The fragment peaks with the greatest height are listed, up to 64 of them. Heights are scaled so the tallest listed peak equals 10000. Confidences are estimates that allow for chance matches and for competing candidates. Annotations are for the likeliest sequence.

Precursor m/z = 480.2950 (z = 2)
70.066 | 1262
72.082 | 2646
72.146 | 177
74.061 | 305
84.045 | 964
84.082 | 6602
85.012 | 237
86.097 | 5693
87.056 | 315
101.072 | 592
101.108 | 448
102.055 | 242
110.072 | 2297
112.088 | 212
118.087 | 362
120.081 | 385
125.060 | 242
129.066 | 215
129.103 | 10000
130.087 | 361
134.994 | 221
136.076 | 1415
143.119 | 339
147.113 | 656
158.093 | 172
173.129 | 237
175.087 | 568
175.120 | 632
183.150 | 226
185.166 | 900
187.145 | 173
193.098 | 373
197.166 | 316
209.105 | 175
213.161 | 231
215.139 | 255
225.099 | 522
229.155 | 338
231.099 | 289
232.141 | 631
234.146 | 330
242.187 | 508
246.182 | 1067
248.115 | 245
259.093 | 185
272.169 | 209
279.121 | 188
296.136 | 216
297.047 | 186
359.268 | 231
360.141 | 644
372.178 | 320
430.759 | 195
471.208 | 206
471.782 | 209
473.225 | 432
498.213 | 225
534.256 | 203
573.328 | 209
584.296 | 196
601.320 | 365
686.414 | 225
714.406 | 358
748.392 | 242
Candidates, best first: unassigned
Precursor neutral mass: 958.575 Da

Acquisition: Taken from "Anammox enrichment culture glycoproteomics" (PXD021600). The study covers Candidatus Kuenenia stuttgartensis and Candidatus Brocadia sapporoensis. The sample: material: enrichment culture biomass. Digestion enzyme: trypsin. Fragmentation was carried out by HCD, with Q Exactive as the instrument.